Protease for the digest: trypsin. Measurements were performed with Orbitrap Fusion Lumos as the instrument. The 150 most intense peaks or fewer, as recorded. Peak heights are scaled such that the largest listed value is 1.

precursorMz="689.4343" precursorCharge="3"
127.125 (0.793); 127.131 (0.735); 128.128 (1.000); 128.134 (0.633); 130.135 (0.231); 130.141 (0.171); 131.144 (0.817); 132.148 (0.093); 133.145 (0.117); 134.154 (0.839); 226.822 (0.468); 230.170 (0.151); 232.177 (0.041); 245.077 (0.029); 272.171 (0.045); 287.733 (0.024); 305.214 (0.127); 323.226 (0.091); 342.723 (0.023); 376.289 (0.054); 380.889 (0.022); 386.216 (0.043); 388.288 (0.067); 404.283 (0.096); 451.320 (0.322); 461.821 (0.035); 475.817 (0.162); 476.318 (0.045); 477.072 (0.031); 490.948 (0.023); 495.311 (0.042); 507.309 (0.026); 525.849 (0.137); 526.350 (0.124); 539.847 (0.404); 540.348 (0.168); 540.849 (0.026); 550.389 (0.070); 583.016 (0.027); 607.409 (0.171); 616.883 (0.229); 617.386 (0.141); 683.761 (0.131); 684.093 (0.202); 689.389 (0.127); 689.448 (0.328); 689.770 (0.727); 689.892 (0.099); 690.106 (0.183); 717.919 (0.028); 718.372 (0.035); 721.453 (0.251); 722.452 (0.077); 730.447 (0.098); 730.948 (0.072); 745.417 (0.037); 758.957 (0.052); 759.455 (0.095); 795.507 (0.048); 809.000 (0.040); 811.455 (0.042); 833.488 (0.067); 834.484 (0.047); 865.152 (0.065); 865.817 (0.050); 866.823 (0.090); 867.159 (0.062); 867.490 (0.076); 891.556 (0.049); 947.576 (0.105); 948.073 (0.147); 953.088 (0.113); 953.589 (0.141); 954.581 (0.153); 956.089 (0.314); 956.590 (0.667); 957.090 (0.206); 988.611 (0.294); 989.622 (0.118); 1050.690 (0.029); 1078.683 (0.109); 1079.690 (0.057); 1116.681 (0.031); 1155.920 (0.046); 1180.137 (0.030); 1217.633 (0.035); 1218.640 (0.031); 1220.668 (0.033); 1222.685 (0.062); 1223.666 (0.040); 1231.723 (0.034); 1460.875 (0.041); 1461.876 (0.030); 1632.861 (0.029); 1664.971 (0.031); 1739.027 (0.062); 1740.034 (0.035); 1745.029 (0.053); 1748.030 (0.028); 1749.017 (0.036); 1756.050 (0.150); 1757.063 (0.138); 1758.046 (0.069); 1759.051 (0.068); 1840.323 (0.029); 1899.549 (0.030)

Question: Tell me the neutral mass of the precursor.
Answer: The neutral mass is 2065.281 Da, from (m/z − 1.00728) × 3.

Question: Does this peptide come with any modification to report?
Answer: Yes, report a TMTpro tag on the N-terminus, a TMTpro tag on K2 and a TMTpro tag on K11.

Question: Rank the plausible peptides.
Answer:
1) [TMTpro]-VK[TMTpro]NQPGINGVK[TMTpro], 99%

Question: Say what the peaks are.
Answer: 451.320 [y1+ +K[TMTpro]], 550.389 [y2+ +V], 607.409 [y3+ +G], 721.453 [y4+ +N], 891.556 [y6+ +GI], 988.611 [y7+ +P], 404.283 [b1+ +[TMTpro]-V], 475.817 [b3++ +K[TMTpro]N], 1078.683 [b4+ +Q], 539.847 [b4++], 616.883 [b6++ +PG], 730.447 [b8++ +IN], 758.957 [b9++ +G], 376.289 [a1+], 1050.690 [a4+], 683.761 [precursor-NH3+++], 305.214 [intact tag], 127.125 [reporter], 127.131 [reporter], 128.128 [reporter], 128.134 [reporter], 130.135 [reporter], 130.141 [reporter], 131.144 [reporter], 132.148 [reporter], 133.145 [reporter], 134.154 [reporter], 476.318 [b3++ M+1], 540.348 [b4++ M+1], 540.849 [b4++ M+2], 617.386 [b6++ M+1], 684.093 [precursor-NH3+++ M+1], 722.452 [y4+ M+1], 730.948 [b8++ M+1], 759.455 [b9++ M+1], 989.622 [y7+ M+1], 1079.690 [b4+ M+1]

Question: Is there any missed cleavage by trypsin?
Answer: The peptide has 1, after K2.

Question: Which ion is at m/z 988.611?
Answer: Peak at m/z 988.611, assigned y7+: the last 7 residues (PGINGVK), charge 1+.